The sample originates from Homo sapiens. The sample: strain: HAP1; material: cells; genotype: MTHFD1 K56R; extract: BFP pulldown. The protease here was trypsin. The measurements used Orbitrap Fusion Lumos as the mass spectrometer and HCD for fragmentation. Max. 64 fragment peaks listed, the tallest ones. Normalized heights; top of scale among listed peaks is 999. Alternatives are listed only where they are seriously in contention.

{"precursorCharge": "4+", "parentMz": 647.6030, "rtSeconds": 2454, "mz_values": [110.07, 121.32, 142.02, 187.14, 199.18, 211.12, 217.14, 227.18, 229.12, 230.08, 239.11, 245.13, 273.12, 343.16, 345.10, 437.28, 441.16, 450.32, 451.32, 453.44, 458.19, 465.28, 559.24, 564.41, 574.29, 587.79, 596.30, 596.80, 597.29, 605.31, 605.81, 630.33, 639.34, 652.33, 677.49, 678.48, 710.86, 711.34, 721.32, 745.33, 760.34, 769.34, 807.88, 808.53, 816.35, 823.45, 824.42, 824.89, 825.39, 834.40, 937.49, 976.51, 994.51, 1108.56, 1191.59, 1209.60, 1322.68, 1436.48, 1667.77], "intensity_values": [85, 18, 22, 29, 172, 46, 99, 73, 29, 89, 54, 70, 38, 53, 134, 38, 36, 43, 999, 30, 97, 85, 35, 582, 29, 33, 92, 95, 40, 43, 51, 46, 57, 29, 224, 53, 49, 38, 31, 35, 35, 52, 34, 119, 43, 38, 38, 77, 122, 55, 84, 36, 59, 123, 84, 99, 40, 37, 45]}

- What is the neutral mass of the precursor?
  From (m/z − 1.00728) × 4 we get 2586.383 Da.

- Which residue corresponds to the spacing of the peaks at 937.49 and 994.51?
  The gap amounts to 57.02; the matching residue is glycine (G) at residue mass 57.02.

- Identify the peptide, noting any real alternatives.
  IITHPNFNGNTLDNDIMLIK(tmtpro)
Est. probability: 99%

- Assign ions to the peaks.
  110.07 -> imm(H); 199.18 -> a2; 211.12 -> TH-CO internal; 217.14 -> IM-CO internal; 227.18 -> b2; 229.12 -> LD internal; 230.08 -> DN internal; 239.11 -> TH internal; 245.13 -> IM internal; 273.12 -> GNT internal; 343.16 -> LDN internal; 345.10 -> DND internal; 437.28 -> a4; 451.32 -> y1; 458.19 -> LDND internal; 465.28 -> b4; 564.41 -> y2; 596.30 -> b11-H2O++; 596.80 -> b11-NH3++; 605.31 -> b11++; 605.81 -> b11++ isotope; 677.49 -> y3; 710.86 -> b13-NH3++; 808.53 -> y4; 823.45 -> b7; 824.89 -> b15-H2O++; 825.39 -> b15-NH3++; 937.49 -> b8; 976.51 -> b9-H2O; 994.51 -> b9; 1108.56 -> b10; 1191.59 -> b11-H2O; 1209.60 -> b11; 1322.68 -> b12

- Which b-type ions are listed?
  b2, b4, b7, b8, b9, b10, b11 and b12.